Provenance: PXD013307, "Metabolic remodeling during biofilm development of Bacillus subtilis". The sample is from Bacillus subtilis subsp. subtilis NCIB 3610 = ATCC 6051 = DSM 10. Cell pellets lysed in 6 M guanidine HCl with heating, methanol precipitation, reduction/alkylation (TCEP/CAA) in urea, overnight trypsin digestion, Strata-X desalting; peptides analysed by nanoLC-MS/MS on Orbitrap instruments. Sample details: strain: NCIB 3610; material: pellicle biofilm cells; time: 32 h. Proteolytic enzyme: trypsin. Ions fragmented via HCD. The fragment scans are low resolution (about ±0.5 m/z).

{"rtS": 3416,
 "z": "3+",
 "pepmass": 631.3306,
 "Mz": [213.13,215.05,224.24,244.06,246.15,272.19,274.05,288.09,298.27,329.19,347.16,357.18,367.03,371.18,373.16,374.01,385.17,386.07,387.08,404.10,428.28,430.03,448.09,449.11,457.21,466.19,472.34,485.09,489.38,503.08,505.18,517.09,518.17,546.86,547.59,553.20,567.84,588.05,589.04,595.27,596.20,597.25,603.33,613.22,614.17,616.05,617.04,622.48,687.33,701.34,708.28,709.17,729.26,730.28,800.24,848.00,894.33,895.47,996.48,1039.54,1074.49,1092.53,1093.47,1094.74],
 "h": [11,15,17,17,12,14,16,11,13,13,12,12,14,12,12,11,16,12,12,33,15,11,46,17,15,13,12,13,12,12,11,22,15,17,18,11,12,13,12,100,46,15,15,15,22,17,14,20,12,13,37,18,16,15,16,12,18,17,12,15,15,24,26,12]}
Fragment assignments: b2 213.13 | y2 246.15 | y3 347.16 | b3 373.16 | y4 448.09 | y9++ 546.86 | y5 595.27 | y5 iso1 596.20 | y6 708.28 | y6 iso1 709.17 | b6 729.26 | b7 800.24 | y7 894.33 | y9 1092.53
Top hit: VIC(cam)DQIAPTWIFTTAR
Estimated probability: 0.99
Lower-ranked matches: none found
Mods: carbamidomethylation on C3 | Intensity explained: 34% | Bond coverage: 10 of 15 | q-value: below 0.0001 | Residues the ladder does not order: V1-I2, D4-I6, P8-T9, A15-R16